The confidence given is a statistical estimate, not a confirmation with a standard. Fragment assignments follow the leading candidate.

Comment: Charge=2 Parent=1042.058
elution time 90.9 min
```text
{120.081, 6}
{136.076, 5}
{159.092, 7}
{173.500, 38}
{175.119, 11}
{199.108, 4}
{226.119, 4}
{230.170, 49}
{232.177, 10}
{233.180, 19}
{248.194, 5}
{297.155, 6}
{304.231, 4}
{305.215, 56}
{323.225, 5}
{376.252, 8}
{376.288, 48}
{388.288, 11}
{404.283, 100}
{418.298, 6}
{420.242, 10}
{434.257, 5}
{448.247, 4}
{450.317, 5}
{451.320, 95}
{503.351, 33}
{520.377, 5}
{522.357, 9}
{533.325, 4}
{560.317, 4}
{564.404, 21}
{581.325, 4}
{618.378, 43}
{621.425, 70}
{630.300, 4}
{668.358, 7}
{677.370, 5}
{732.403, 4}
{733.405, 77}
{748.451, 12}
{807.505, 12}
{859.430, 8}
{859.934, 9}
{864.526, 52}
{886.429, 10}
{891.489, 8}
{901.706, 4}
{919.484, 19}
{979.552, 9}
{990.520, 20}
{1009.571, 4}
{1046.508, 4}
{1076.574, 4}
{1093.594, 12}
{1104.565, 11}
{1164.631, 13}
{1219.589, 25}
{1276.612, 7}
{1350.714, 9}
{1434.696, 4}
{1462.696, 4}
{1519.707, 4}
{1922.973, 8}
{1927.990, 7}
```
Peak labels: {"451.320": "y1", "564.404": "y2", "621.425": "y3", "807.505": "y4", "864.526": "y5", "979.552": "y6", "1093.594": "y7", "1164.631": "y8", "1350.714": "y9", "404.283": "b1", "503.351": "b2", "618.378": "b3", "733.405": "b4", "919.484": "b5", "990.520": "b6", "1104.565": "b7", "1219.589": "b8", "1276.612": "b9", "1462.696": "b10", "1519.707": "b11", "1076.574": "y7-NH3", "376.288": "a1", "891.489": "a5", "1434.696": "a10", "159.092": "imm(W)", "305.215": "tag ion"}
Proposed peptides: {"(+304.21)-VVDDWANDGWGLK(+304.21)": "very high"}
Modifications: a TMTpro tag on the N-terminus and a TMTpro tag on K13 | Molecular formula: C83[13C]14H145N19[15N]4O27 | Calculated monoisotopic mass: 2082.1031 Da | Organism: Rattus norvegicus | Neutral mass: 2082.101 Da | Order taken from the database: none

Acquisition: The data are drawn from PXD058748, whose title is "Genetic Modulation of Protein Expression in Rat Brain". The sample comes from Rattus norvegicus. Conditions of this sample: material: whole brain. Proteins were digested with trypsin. MS instrument: Orbitrap Fusion | fragmentation: HCD.